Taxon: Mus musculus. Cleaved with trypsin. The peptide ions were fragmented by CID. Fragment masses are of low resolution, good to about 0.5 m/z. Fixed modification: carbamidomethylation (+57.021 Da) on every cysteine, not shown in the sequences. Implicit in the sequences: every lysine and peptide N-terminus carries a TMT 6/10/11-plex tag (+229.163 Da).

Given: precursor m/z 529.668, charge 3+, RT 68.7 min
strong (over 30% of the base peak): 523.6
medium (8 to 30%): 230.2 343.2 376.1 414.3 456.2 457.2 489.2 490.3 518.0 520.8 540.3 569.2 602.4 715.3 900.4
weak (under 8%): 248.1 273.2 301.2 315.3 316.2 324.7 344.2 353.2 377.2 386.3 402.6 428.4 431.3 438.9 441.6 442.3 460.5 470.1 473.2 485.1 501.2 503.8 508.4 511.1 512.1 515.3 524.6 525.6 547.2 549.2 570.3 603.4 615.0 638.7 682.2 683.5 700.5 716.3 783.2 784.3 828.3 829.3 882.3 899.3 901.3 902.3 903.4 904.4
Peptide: IEIVVVGTGNK - 99%
Calculated monoisotopic mass: 1585.9809 Da; Bond coverage: 6 of 10; From protein: NADH dehydrogenase [ubiquinone] 1 alpha subcomplex assembly factor 3 (Ndufaf3, Q9JKL4); Neutral mass: 1585.982 Da; Order not shown by the fragments: E2-V4, G7-T8, G9-N10
Peak assignments:
b1	343.2
y5(2+)	353.2
y1	376.1
y1+i	377.2
y6(2+)	402.6
b8(2+)	520.8
precursor-H2O(3+)	523.6
b9-H2O(2+)	540.3
y3	547.2
y7	903.4
y7+i	904.4